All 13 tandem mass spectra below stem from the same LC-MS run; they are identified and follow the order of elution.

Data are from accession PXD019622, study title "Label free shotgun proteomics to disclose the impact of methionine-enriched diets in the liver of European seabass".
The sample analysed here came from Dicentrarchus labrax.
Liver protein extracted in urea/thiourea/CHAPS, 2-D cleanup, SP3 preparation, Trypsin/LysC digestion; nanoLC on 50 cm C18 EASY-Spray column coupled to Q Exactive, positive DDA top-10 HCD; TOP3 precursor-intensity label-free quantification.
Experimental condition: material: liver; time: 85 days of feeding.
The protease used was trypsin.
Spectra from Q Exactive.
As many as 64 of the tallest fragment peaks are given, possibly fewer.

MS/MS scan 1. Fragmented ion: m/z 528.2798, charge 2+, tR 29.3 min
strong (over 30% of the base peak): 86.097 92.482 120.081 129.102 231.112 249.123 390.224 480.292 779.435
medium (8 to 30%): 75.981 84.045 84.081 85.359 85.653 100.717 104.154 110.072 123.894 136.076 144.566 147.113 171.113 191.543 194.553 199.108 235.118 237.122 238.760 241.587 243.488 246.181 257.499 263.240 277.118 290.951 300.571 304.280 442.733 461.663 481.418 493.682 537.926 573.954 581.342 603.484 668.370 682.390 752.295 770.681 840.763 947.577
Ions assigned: a2 249.12 | y7(2+) 390.22 | F immonium 120.08 | y7 779.44 | y1-H2O 129.10 | y4 480.29 | H immonium 110.07 | E-H2O immonium 84.05 | K-NH3 immonium 84.08 | y6 682.39 | y1 147.11 | y5 581.34 | b2 277.12 | y2 246.18
Candidate: EFPTTPHVK (secure, 99%)
Precursor error: +0.3 ppm; Neutral mass: 1054.545 Da

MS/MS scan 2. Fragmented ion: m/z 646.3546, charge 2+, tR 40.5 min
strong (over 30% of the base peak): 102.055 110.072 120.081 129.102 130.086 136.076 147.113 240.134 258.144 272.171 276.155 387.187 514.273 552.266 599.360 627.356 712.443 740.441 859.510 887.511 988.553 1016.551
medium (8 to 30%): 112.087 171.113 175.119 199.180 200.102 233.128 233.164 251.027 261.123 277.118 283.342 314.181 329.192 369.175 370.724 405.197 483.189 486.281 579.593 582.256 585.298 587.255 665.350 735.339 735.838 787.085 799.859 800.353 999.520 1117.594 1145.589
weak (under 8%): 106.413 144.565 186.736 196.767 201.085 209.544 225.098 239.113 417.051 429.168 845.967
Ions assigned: b6 627.36 | b7 740.44 | y2-H2O 258.14 | y1 147.11 | y1-H2O 129.10 | b9 1016.55 | F immonium 120.08 | y2 276.16 | y1-NH3 130.09 | a7 712.44 | b5 514.27 | y4 552.27 | E immonium 102.06 | a6 599.36 | a8 859.51 | b8 887.51 | y3-H2O 387.19 | a9 988.55 | FE internal 277.12 | b10 1145.59 | y3 405.20 | b6(2+) 314.18 | y10-H2O 1117.59 | b7(2+) 370.72 | R-NH3 immonium 112.09 | b9-NH3 999.52 | y5 665.35 | a5 486.28 | b3 329.19
Candidate: RATANIIFEEK (secure, 99%)
Precursor error: +1.1 ppm; Neutral mass: 1290.695 Da

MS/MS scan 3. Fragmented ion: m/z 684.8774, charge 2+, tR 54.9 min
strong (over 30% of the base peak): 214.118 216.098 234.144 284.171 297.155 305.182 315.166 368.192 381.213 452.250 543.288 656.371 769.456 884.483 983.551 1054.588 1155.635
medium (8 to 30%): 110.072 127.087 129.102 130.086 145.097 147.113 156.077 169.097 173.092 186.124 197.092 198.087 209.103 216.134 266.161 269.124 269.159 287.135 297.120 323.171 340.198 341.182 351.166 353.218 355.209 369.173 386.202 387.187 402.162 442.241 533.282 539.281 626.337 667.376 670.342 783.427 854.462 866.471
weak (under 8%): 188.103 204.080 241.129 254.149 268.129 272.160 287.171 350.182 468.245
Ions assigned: y8 884.48 | b2 214.12 | y9 983.55 | y5 543.29 | b3-H2O 297.16 | y6 656.37 | NT internal 216.10 | b3 315.17 | b4-H2O 368.19 | y2 284.17 | y7 769.46 | y10 1054.59 | y11 1155.64 | H immonium 110.07 | b4 386.20 | b2-NH3 197.09 | y1 147.11 | TA internal 173.09 | y4 442.24 | NTA internal 287.14 | y2-H2O 266.16 | y1-H2O 129.10 | NT-H2O internal 198.09 | y3 355.21 | NTA-H2O internal 269.12 | a2 186.12 | b4-NH3 369.17 | y8-H2O 866.47 | TA-CO internal 145.10 | y1-NH3 130.09 | AH internal 209.10 | y12-H2O(2+) 626.34 | TAVD internal 387.19 | TAV-H2O internal 254.15 | NT-CO internal 188.10 | TAV internal 272.16 | a3 287.17 | b5-NH3 468.25
Candidate: VNTAVDLITSAHK (secure, 99%)
Precursor error: -0.5 ppm; Neutral mass: 1367.740 Da

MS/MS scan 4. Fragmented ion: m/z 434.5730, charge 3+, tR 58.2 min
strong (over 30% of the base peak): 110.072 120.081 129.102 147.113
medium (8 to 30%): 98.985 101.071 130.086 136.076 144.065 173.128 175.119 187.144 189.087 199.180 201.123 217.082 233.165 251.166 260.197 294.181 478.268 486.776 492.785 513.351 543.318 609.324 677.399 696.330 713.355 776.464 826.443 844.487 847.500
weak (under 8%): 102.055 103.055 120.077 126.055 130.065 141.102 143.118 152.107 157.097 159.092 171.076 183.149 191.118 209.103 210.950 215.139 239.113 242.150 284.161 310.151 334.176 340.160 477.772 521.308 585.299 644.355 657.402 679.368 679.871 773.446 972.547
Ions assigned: y1-H2O 129.10 | y1 147.11 | y1-NH3 130.09 | a2 189.09 | y8(2+) 486.78 | y2 260.20 | y9(2+) 543.32 | y8-NH3(2+) 478.27 | y7 844.49 | Q immonium 101.07 | b2 217.08 | y8-H2O(2+) 477.77 | E immonium 102.06 | y8 972.55 | y6 773.45
Candidate: DTIQAVREELK (secure, 99%)
Precursor error: -1.2 ppm; Neutral mass: 1300.697 Da

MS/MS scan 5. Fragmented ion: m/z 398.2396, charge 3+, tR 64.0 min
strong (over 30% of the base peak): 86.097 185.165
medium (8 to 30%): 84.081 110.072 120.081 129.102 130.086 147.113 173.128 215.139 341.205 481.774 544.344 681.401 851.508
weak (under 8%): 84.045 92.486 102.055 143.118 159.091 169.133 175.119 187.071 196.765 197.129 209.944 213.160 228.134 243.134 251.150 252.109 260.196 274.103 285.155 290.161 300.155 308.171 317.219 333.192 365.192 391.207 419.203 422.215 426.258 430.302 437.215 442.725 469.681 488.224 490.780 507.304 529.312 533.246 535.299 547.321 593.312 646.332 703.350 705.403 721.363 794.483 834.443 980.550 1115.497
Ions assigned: L/I immonium 86.10 | a2 185.17 | y1 147.11 | y1-H2O 129.10 | K-NH3 immonium 84.08 | y1-NH3 130.09 | H immonium 110.07 | LE-CO internal 215.14 | y6 681.40 | y5 544.34 | y9-H2O(2+) 481.77 | y8 851.51 | y6(2+) 341.21 | LE internal 243.13 | y8(2+) 426.26 | b2 213.16 | LEG internal 300.16 | y9(2+) 490.78 | y10(2+) 547.32 | EG internal 187.07 | E immonium 102.06 | y3 317.22 | y2 260.20 | E-H2O immonium 84.05 | GLHN internal 422.22 | LHN internal 365.19 | HN internal 252.11 | y4 430.30 | NL internal 228.13 | LH internal 251.15 | NLG internal 285.16 | y7 794.48 | GLH internal 308.17 | y9 980.55 | EGLH internal 437.22
Candidate: VLEGLHNLGIK (secure, 99%)
Precursor error: -0.5 ppm; Neutral mass: 1191.697 Da

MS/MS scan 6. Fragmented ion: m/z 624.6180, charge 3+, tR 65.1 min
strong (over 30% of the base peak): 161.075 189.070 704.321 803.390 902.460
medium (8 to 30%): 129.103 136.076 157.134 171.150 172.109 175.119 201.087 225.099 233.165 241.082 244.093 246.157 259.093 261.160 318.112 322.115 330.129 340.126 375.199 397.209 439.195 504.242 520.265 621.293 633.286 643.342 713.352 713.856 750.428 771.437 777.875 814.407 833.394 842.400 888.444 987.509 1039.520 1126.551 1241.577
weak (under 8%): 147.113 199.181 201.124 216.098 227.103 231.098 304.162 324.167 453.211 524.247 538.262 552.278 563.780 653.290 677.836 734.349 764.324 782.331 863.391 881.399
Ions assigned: y7 803.39 | a2 161.08 | y8 902.46 | y6 704.32 | b2 189.07 | y2 246.16 | EE internal 259.09 | y1 175.12 | y11 1241.58 | y9 1039.52 | y10 1126.55 | y5 633.29 | y4 504.24 | y13(2+) iso1 713.86 | DSHV internal 439.20 | y9(2+) 520.27 | EEA internal 330.13 | DSH internal 340.13 | y14(2+) 777.88 | EA internal 201.09 | b3 318.11 | y11(2+) 621.29 | SH internal 225.10 | EE-H2O internal 241.08 | y15(2+) 842.40 | y13(2+) 713.35 | y3 375.20 | y15-H2O(2+) 833.39 | DSH-H2O internal 322.12 | SHV internal 324.17 | y12(2+) 677.84 | y10(2+) 563.78 | IDSH internal 453.21 | EE-CO internal 231.10
Candidate: GMEEAIDSHVVAEEEAR (secure, 99%)
Precursor error: -2.4 ppm; Neutral mass: 1870.832 Da

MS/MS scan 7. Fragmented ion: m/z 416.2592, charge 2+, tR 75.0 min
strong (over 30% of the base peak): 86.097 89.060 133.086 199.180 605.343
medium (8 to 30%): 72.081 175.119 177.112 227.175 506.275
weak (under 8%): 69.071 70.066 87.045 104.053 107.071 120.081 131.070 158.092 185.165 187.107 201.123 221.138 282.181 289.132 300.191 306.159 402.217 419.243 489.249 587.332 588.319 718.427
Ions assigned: L/I immonium 86.10 | a2 199.18 | y5 605.34 | b2 227.18 | y4 506.28 | V immonium 72.08 | y1 175.12 | y2-NH3 289.13 | y3 419.24 | y6 718.43 | IVS-H2O internal 282.18 | IVS internal 300.19 | y2 306.16 | M immonium 104.05 | y3-NH3 402.22 | SL internal 201.12 | y5-H2O 587.33 | VS internal 187.11 | y1-NH3 158.09 | y4-NH3 489.25 | y5-NH3 588.32
Candidate: LIVSLMR (secure, 98%)
Precursor error: -1.1 ppm; Neutral mass: 830.504 Da

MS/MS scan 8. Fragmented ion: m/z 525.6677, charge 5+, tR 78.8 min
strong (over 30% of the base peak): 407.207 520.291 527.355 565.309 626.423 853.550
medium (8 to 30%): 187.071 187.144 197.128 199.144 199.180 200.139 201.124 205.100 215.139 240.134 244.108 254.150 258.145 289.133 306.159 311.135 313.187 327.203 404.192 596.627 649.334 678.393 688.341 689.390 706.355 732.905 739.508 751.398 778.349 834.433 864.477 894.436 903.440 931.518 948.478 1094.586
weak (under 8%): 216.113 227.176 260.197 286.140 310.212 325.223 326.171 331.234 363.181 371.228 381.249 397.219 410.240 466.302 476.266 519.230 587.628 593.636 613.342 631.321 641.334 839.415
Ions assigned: y3 407.21 | y4 520.29 | y2 306.16 | y5 649.33 | b3-H2O 311.14 | y6 706.36 | b15(2+) 903.44 | b15-H2O(2+) 894.44 | y6-H2O 688.34 | y2-NH3 289.13 | y5-H2O 631.32 | b5-H2O 519.23 | b14(2+) 839.42
Candidate: EAQAHKEELEQVREQLGEITMR (probable, 90%)
Precursor error: -0.1 ppm; Neutral mass: 2623.302 Da

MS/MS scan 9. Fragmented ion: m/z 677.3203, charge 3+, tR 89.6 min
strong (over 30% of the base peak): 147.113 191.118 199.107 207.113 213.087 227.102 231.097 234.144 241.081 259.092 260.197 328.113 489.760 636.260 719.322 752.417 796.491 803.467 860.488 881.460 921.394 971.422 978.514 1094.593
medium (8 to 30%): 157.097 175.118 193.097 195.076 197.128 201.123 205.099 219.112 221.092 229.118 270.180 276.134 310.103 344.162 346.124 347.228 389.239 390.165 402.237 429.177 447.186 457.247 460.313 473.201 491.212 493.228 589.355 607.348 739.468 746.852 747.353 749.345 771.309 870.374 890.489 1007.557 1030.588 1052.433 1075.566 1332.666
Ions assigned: a2 191.12 | y1 147.11 | y2 260.20 | b3 276.13 | b2 219.11 | y7 890.49 | y9 1075.57 | y13(2+) iso1 747.35 | y12 1332.67 | y13(2+) 746.85
Candidate: AFGYVC(+57.02)GAEGQHQFFAIK (probable, 90%)
Precursor error: -6.2 ppm; Neutral mass: 2028.939 Da
Looks chimeric with: KDDNYINGMPEYTVEIK (3+), giving y3 389.24 | b4 473.20 | y5 589.36 | b5 636.26 | b6 749.35 | y6 752.42 | y7 881.46 | y8 978.51

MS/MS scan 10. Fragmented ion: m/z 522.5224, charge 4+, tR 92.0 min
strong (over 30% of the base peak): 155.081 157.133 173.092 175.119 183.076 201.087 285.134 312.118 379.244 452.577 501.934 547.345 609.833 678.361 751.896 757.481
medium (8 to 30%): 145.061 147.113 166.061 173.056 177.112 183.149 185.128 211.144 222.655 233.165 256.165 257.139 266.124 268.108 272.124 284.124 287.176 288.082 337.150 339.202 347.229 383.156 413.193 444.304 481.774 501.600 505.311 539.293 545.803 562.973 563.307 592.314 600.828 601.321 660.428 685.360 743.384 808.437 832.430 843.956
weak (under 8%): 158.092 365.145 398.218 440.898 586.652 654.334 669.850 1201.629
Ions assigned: y11(2+) 751.90 | y10(2+) 678.36 | b2-H2O 183.08 | y9(2+) 609.83 | b3-H2O 312.12 | y1 175.12 | a2 173.09 | y10(3+) 452.58 | b2 201.09 | FH internal 285.13 | AI-CO internal 157.13 | y11(3+) iso1 501.93 | y9-NH3(2+) 601.32 | b4-H2O 383.16 | y8(2+) 545.80 | y12(2+) 808.44 | y11(3+) 501.60 | y13(3+) iso1 563.31 | y3(2+) 222.66 | FH-CO internal 257.14 | y13(3+) 562.97 | AEA internal 272.12 | y9-H2O(2+) 600.83 | y11-NH3(2+) 743.38 | y6-NH3 832.43 | y13(2+) 843.96 | AI internal 185.13 | y12(3+) 539.29 | y5-NH3 685.36 | HQ internal 266.12 | FHQ internal 413.19 | y7(2+) 481.77 | AAI internal 256.17 | y4(2+) 287.18 | y3 444.30 | y10-NH3(2+) 669.85 | y9-NH3 1201.63 | IFH internal 398.22 | y1-NH3 158.09 | y14(3+) 586.65
Candidate: EAEAAIFHQQLFEELRR (secure, 99%)
Precursor error: +0.4 ppm; Neutral mass: 2086.060 Da

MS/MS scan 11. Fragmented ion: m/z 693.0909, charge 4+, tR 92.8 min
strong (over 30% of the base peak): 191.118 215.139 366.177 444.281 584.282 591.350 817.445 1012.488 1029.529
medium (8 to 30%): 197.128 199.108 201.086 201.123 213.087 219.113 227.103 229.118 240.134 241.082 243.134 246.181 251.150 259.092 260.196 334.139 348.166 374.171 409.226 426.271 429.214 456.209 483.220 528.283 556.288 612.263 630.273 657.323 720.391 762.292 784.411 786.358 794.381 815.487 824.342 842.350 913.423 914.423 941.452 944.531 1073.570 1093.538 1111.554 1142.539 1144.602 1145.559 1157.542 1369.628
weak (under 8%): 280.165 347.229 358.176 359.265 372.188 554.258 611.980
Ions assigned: y7 817.45 | a2 191.12 | y4 444.28 | y9 1029.53 | b9 1012.49 | y5 591.35 | DLH internal 366.18 | b5 584.28 | b4-H2O 429.21 | a5 556.29 | b8 941.45 | TV internal 201.12 | y7(2+) 409.23 | PE internal 227.10 | PT internal 199.11 | DL internal 229.12 | b2 219.11 | DP internal 213.09 | b3 334.14 | y6 720.39 | PPYAVE internal 657.32 | b10 1111.55 | PEF internal 374.17 | y2 246.18 | KDPD internal 456.21 | y19(2+) 1093.54 | y4-H2O 426.27 | PPYAV internal 528.28 | EE-H2O internal 241.08 | LH internal 251.15 | EE internal 259.09 | PPY internal 358.18 | y3 347.23 | QKD internal 372.19
Candidate: AFDLHPPYAVEEQKDPDPEFPTVK (secure, 99%)
Precursor error: +0.4 ppm; Neutral mass: 2768.334 Da

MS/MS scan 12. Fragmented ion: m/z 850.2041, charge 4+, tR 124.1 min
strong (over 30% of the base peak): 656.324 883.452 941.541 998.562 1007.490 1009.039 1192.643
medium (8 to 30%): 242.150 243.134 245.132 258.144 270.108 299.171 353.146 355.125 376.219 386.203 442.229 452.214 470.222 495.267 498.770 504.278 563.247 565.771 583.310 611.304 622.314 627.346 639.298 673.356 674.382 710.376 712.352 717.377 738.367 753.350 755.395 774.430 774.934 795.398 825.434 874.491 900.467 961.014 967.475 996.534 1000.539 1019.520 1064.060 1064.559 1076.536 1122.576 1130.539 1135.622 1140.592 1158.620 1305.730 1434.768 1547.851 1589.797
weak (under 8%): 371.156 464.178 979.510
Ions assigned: y21(2+) 1009.04 | y11 998.56 | y13 1192.64 | b6 656.32 | y10 941.54 | b8 883.45 | y22-NH3(2+) 1064.56 | y12 1135.62 | b7 755.40 | PGD internal 270.11 | y7 674.38 | y14 1305.73 | b11-H2O 1122.58 | y15 1434.77 | QL internal 242.15 | y16(2+) iso1 774.93 | b9 996.53 | b6-NH3 639.30 | y16(2+) 774.43 | y4 376.22 | b7-NH3 738.37 | b11 1140.59 | AVQ internal 299.17 | y18(2+) 874.49 | QLSG internal 386.20 | LSG internal 258.14 | y16 1547.85 | LE internal 243.13 | y33(4+) 825.43 | y22-H2O(2+) 1064.06 | PGDTVL internal 583.31 | PGDTV internal 470.22 | y5 504.28 | PGDT internal 371.16 | b9-NH3 979.51
Candidate: VLEENAVQLSGIQPGDTVLELGHGPGLGLQSAAK (secure, 99%)
Precursor error: -0.5 ppm; Neutral mass: 3396.787 Da

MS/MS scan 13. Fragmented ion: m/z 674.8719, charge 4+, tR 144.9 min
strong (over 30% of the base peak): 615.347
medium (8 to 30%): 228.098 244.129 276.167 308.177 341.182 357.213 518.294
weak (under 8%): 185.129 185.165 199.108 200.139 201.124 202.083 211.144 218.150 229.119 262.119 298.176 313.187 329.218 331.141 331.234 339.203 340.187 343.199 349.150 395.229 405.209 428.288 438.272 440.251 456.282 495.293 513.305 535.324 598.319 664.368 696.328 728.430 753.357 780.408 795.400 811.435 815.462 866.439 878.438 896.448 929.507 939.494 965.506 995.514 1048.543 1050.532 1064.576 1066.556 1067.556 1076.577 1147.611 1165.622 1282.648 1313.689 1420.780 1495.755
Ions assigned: y5 615.35 | b3 244.13 | y2 276.17 | b4 357.21 | y5(2+) 308.18 | y4 518.29 | y7 815.46 | y8 929.51 | FNS-H2O internal 331.14 | y3 405.21 | a4 329.22 | y6 728.43 | FN internal 262.12 | b5 456.28 | IS internal 201.12 | LP internal 211.14 | y5-NH3 598.32 | y9 1076.58 | b4-H2O 339.20 | PLE internal 340.19 | AL internal 185.13 | b5-H2O 438.27 | b6 513.31 | FNS internal 349.15 | b6-H2O 495.29 | NS internal 202.08 | b15 1420.78 | a5 428.29 | SLP internal 298.18
Candidate: TAALVGISTAADHIVTVFNSLPLETR (secure, 99%)
Precursor error: +1.5 ppm; Neutral mass: 2695.458 Da